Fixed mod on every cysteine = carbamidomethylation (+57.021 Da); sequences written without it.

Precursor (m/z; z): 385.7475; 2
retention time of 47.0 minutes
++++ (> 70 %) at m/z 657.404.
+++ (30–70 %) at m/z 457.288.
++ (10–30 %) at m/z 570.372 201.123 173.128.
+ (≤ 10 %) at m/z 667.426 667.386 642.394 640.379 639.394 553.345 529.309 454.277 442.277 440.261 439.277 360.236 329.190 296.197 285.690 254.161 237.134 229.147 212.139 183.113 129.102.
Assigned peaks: 129.10 (y1-H2O); 173.13 (a2); 183.11 (b2-H2O); 201.12 (b2); 229.15 (y4 2+); 254.16 (internal PR); 285.69 (y5 2+); 296.20 (b3-H2O); 360.24 (y3); 439.28 (y4-H2O); 440.26 (y4-NH3); 454.28 (internal SLPR); 457.29 (y4); 553.35 (y5-NH3); 570.37 (y5); 639.39 (y6-H2O); 640.38 (y6-NH3); 657.40 (y6)
Candidate sequences:
1. ISLPRGK (98%)
Chemical formula: C34H63N11O9 | Mass error: -0.7 ppm | Matched intensity: 93% | Protein match: 40S ribosomal protein S4 (LOC113495374, A0A7E5VNH5) | Taxon: Trichoplusia ni | Observed mass: 769.480 Da | Order not fixed by the main ion series: R5-K7

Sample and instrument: The sample was taken from Trichoplusia ni. Recorded for this sample: strain: High Five cells; material: purified recombinant human UBR4/KCMF1/CALM1 complex with copurified insect proteins; extract: HisTrap affinity and size-exclusion purification. Digestion was done with trypsin. The fragmentation method was HCD, and the measurements were made on Orbitrap Exploris 480.